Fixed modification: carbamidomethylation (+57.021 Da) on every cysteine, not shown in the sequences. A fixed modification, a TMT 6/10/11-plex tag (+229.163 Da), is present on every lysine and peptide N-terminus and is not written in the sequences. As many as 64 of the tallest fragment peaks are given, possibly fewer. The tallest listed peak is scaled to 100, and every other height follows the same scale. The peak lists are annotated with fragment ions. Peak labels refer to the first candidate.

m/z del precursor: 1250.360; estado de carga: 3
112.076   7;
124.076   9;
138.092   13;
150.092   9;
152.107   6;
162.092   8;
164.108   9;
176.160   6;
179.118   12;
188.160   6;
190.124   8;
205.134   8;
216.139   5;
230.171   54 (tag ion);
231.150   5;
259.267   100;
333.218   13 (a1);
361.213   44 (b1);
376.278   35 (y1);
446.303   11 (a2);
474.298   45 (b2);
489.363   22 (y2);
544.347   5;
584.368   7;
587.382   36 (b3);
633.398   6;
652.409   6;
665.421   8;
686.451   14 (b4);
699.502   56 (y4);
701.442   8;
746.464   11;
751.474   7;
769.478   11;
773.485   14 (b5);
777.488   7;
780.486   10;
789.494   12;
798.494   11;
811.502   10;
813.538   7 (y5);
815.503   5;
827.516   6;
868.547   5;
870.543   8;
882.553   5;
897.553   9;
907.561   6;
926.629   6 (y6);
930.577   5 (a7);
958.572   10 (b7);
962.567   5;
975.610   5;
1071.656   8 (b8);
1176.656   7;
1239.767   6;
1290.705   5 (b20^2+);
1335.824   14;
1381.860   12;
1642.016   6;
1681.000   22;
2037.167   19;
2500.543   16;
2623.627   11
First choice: MIIVSGQLLRPQDIEN(+0.98)WQIDQDLNPLLK [0.65] / MIIVSGQLLRPQDIENWQ(+0.98)IDQDLNPLLK [0.30]
Positional isomers that this scan does not fully resolve.
Organism: Bacillus subtilis | Neutral mass: 3748.058 Da

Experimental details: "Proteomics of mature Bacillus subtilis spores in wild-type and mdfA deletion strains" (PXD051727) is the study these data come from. The sample material stems from Bacillus subtilis PY79. Conditions of this sample: strain: PY79; material: mature spores; extract: high pH reversed-phase peptide fraction; fraction: 7. Digestion: trypsin. These spectra were measured on Orbitrap Fusion.